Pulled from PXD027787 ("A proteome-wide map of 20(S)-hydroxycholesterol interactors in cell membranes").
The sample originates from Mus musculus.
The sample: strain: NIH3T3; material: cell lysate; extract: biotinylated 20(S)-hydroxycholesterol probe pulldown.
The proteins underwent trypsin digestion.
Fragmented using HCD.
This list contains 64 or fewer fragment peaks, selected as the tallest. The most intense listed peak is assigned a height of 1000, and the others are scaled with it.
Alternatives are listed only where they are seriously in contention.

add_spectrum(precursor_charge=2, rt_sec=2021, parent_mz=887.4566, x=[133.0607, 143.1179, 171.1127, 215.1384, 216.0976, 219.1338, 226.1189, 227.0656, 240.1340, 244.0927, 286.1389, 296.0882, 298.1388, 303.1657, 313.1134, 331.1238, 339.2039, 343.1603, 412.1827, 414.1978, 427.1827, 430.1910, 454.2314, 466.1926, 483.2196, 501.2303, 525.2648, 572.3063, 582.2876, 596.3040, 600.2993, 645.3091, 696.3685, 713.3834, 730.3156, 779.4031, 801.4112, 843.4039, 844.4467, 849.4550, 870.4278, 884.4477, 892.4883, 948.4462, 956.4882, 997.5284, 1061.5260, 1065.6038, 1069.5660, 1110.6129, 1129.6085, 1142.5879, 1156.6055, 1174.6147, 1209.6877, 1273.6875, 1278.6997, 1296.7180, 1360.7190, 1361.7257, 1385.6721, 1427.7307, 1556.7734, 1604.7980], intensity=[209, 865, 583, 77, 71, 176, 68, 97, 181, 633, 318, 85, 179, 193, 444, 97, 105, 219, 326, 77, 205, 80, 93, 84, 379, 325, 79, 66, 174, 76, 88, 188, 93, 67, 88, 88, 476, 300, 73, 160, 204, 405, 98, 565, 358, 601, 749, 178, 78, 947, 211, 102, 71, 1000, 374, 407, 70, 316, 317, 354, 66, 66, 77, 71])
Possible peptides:
1) AVDQSVLLM[Oxidation]RPEAELS, probability 0.99
Calculated monoisotopic mass: 1772.8979 Da
Mass error: +0.4 ppm
Intensity explained: 77%
Backbone bonds with an ion: 10 of 15
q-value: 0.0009
From protein: Alpha-2-macroglobulin (A2M, Q7SIH1)
Neutral mass: 1772.899 Da
Order not shown by the fragments: A1-V2, P11-E14, L15-S16
Explained peaks: y10 1174.6147 | y10-CH4SO 1110.6129 | a2 143.1179 | y9 1061.5260 | DQ internal 244.0927 | y9-CH4SO 997.5284 | b2 171.1127 | y8 948.4462 | y7 801.4112 | DQS-H2O internal 313.1134 | y11 1273.6875 | y8-CH4SO 884.4477 | b5-H2O 483.2196 | y11-CH4SO 1209.6877 | y12 isotope 1361.7257 | b5 501.2303 | b3 286.1389 | y12 1360.7190 | y12-CH4SO 1296.7180 | VDQ internal 343.1603 | b10 1129.6085 | PEAE internal 427.1827 | y6 645.3091 | PEA internal 298.1388 | b10-CH4SO 1065.6038 | y2 219.1338 | b6-H2O 582.2876 | DQS internal 331.1238 | b6 600.2993 | VDQS internal 430.1910 | b4 414.1978 | y10-H2O 1156.6055 | QS internal 216.0976 | b7 713.3834 | a6 572.3063